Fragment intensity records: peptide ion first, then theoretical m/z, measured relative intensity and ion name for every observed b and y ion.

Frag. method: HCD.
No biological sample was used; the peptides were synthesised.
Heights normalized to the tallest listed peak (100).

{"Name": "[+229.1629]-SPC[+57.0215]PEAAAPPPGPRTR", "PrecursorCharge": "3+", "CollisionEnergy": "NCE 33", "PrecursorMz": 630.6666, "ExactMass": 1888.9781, "moz": [175.1190, 317.2022, 342.2010, 390.7274, 439.2538, 474.7723, 510.2909, 545.8094, 574.2856, 658.8571, 683.3947, 738.8724, 780.4475, 787.3988, 800.3810, 807.9166, 858.4405, 871.4181, 877.5002, 942.4553, 948.5374, 1013.4924, 1019.5745, 1090.6116], "rel_int": [4, 8, 4, 11, 100, 11, 4, 18, 21, 7, 9, 1, 16, 20, 10, 1, 3, 4, 27, 11, 2, 25, 1, 1], "annotation": ["y1", "b1", "y6^2", "y7^2", "y8^2", "y9^2", "y10^2", "y11^2", "b3", "y13^2", "y6", "y14^2", "y7", "y15^2", "b5", "b14^2", "b15^2", "b6", "y8", "b7", "y9", "b8", "y10", "y11"]}

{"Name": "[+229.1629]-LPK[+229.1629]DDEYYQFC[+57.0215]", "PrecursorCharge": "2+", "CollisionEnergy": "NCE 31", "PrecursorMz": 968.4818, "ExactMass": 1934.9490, "moz": [179.0485, 326.1169, 343.2543, 454.1755, 514.3130, 578.8344, 617.2388, 660.3660, 741.8976, 797.5649, 805.9269, 879.4612, 912.5919, 1027.6188, 1156.6614, 1482.7881, 1593.7092, 1610.8467], "rel_int": [27, 35, 48, 5, 48, 22, 3, 29, 47, 1, 100, 26, 6, 9, 4, 3, 4, 1], "annotation": ["y1", "y2", "b1", "y3", "b5^2", "b6^2", "y4", "b7^2", "b8^2", "b3", "b9^2", "b10^2", "b4", "b5", "b6", "b8", "y10", "b9"]}

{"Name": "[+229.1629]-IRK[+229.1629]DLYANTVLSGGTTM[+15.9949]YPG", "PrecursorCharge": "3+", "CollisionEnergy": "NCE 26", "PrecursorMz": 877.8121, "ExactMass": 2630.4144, "moz": [173.0921, 336.1554, 483.1908, 486.3238, 624.3975, 716.9374, 767.4613, 816.9955, 873.5375, 917.0535, 945.5643, 971.6402, 974.0750, 1024.5989, 1075.1227, 1148.6404, 1230.1721], "rel_int": [100, 28, 2, 4, 1, 2, 4, 12, 21, 10, 5, 2, 9, 14, 18, 54, 56], "annotation": ["y2", "y3", "y4", "b4^2", "b6^2", "b8^2", "b9^2", "b10^2", "b11^2", "b12^2", "b13^2", "b4", "b14^2", "b15^2", "b16^2", "b17^2", "b18^2"]}

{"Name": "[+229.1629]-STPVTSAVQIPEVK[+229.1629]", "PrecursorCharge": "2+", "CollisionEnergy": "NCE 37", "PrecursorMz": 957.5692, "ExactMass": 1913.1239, "moz": [317.2022, 376.2757, 418.2499, 475.3441, 604.3867, 614.3711, 701.4395, 715.4188, 802.4508, 814.5236, 873.4879, 942.5822, 972.5563, 1041.6505, 1100.6149, 1112.6876, 1199.7197, 1213.6990, 1300.7673, 1439.7943, 1496.8885], "rel_int": [20, 33, 34, 22, 3, 16, 100, 11, 13, 13, 22, 7, 20, 5, 28, 2, 3, 11, 3, 1, 3], "annotation": ["b1", "y1", "b2", "y2", "y3", "b4", "y4", "b5", "b6", "y5", "b7", "y6", "b8", "y7", "b9", "y8", "y9", "b10", "y10", "b12", "y12"]}

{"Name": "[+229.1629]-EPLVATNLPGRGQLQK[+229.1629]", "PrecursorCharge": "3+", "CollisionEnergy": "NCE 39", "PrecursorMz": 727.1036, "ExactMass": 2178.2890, "moz": [359.2128, 376.2757, 456.2656, 504.3343, 556.8405, 569.3496, 613.3826, 617.4184, 668.4180, 670.4040, 689.4062, 720.9279, 739.4551, 745.4769, 756.4464, 802.4984, 805.9806, 840.5028, 862.5226, 902.5176, 911.0490, 954.5458, 1067.6299, 1112.6737, 1225.7578, 1440.8484, 1511.8855], "rel_int": [100, 34, 9, 13, 17, 24, 5, 9, 26, 5, 3, 8, 14, 2, 16, 14, 12, 7, 7, 7, 60, 14, 5, 13, 3, 2, 3], "annotation": ["b1", "y1", "b2", "y2", "y8^2", "b3", "y9^2", "y3", "b4", "y10^2", "b11^2", "y11^2", "b5", "y4", "y12^2", "y5", "y13^2", "b6", "y14^2", "b15^2", "y15^2", "b7", "b8", "y8", "y9", "y11", "y12"]}

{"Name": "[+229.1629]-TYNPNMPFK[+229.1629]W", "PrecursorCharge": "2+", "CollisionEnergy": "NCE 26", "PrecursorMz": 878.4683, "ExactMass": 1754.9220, "moz": [331.2179, 494.2812, 562.3550, 608.3242, 776.4233, 806.4763, 819.4199, 937.5167, 950.4603, 1051.5597, 1148.6124, 1262.6553, 1425.7186], "rel_int": [25, 25, 14, 100, 94, 87, 24, 24, 66, 13, 94, 26, 25], "annotation": ["b1", "b2", "y2", "b3", "b9^2", "y4", "b5", "y5", "b6", "y6", "y7", "y8", "y9"]}

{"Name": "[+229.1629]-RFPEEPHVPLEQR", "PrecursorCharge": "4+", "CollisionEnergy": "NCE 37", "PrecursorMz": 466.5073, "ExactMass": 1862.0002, "moz": [175.1190, 193.6393, 303.1775, 315.6999, 321.6821, 374.8680, 380.2212, 386.2713, 432.2201, 444.2299, 444.7425, 493.2689, 533.3397, 545.3042, 552.7935, 561.7983, 611.3325, 642.3569, 741.4254, 759.4351, 888.4777, 985.5305], "rel_int": [12, 1, 26, 1, 23, 7, 18, 3, 23, 2, 51, 100, 2, 34, 1, 64, 2, 90, 4, 5, 12, 8], "annotation": ["y1", "b1^2", "y2", "b3^2", "y5^2", "b7^3", "b4^2", "b1", "y3", "y11^3", "b5^2", "b6^2", "b2", "y4", "y9^2", "b7^2", "b8^2", "y5", "y6", "b4", "b5", "b6"]}

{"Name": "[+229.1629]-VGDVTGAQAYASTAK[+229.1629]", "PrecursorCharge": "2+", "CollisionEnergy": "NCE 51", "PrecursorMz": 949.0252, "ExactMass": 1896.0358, "moz": [329.2386, 376.2757, 386.2601, 447.3128, 501.2870, 548.3605, 600.3555, 635.3926, 701.4031, 706.4297, 758.4246, 829.4617, 957.5203, 1028.5574], "rel_int": [27, 18, 14, 8, 100, 3, 11, 3, 7, 1, 13, 7, 4, 1], "annotation": ["b1", "y1", "b2", "y2", "b3", "y3", "b4", "y4", "b5", "y5", "b6", "b7", "b8", "b9"]}

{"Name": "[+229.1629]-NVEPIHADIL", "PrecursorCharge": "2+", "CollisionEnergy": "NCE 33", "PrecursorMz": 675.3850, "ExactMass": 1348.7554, "moz": [344.2131, 443.2816, 460.2636, 495.7821, 553.2956, 568.3090, 572.3242, 609.8376, 669.3769, 778.4457, 782.4610, 919.5199], "rel_int": [1, 2, 27, 11, 100, 5, 11, 15, 3, 1, 28, 2], "annotation": ["b1", "b2", "b6^2", "b7^2", "b8^2", "y5", "b3", "b9^2", "b4", "y7", "b5", "b6"]}

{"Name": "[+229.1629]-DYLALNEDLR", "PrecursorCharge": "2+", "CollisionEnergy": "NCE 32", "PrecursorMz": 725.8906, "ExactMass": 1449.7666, "moz": [175.1190, 288.2030, 345.1971, 403.2299, 508.2605, 621.3445, 692.3817, 759.3995, 805.4657, 830.4366, 919.5087, 943.5208, 1048.5513, 1106.5841, 1163.5781], "rel_int": [21, 100, 17, 3, 14, 17, 24, 3, 10, 3, 7, 3, 3, 14, 38], "annotation": ["y1", "y2", "b1", "y3", "b2", "b3", "b4", "y6", "b5", "y7", "b6", "y8", "b7", "y9", "b8"]}

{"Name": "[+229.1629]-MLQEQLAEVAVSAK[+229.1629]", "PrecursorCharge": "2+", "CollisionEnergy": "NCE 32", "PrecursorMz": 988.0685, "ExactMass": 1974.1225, "moz": [361.2107, 376.2757, 447.3128, 474.2948, 534.3448, 602.3533, 633.4133, 687.3955, 704.4504, 731.3959, 803.5188, 859.4545, 932.5614, 972.5386, 1003.5985, 1043.5757, 1116.6826, 1172.6183, 1244.7412, 1271.6866, 1342.7238, 1373.7838, 1441.7922, 1501.8423, 1528.8242, 1599.8613, 1614.9264], "rel_int": [60, 62, 41, 53, 100, 52, 45, 1, 82, 57, 47, 72, 46, 62, 69, 46, 36, 68, 28, 57, 39, 27, 35, 23, 10, 4, 21], "annotation": ["b1", "y1", "y2", "b2", "y3", "b3", "y4", "y11^2", "y5", "b4", "y6", "b5", "y7", "b6", "y8", "b7", "y9", "b8", "y10", "b9", "b10", "y11", "b11", "y12", "b12", "b13", "y13"]}

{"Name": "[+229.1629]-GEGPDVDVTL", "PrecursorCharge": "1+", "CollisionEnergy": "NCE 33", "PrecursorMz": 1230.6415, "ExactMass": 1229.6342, "moz": [287.1917, 416.2343, 473.2557, 570.3085, 685.3354, 758.3931, 784.4039, 815.4146, 899.4308, 998.4992, 1099.5469], "rel_int": [6, 26, 14, 1, 85, 1, 20, 2, 100, 26, 13], "annotation": ["b1", "b2", "b3", "b4", "b5", "y7", "b6", "y8", "b7", "b8", "b9"]}